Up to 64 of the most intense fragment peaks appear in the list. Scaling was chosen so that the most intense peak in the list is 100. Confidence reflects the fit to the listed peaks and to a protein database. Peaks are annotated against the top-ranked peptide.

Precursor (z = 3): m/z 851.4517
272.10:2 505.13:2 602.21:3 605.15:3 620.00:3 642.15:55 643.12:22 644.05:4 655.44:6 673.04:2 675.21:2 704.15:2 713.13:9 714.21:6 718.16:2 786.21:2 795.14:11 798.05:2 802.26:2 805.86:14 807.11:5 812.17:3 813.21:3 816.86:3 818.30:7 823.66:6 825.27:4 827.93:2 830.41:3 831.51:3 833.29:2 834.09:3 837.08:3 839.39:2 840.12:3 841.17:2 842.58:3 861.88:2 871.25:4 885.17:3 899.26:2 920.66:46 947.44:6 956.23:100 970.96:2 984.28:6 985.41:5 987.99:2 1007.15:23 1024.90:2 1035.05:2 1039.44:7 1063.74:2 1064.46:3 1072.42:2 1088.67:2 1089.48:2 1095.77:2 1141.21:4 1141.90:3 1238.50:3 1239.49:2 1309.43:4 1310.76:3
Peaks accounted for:
- 642.15: y5
- 713.13: y6
- 812.17: y7
- 1238.50: b8
- 1309.43: b9
- 920.66: b14++
- 956.23: b15++
- 795.14: y7-NH3
- 643.12: y5 isotope
- 1239.49: b8 isotope
Putative peptide: (+229.16)-YSQYLQLLASDTQVAPC(+57.02)LPR
Match confidence: probable
Matched intensity: 56% | Bonds covered: 5 of 19 | Protein match: DNA-directed RNA polymerase, mitochondrial (Polrmt, Q8BKF1)

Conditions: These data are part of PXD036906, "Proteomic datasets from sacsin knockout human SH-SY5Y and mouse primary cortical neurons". The sample derives from Mus musculus. The sample was digested using trypsin. Precursor fragmentation: CID. The fragment scans are low resolution (about ±0.5 m/z).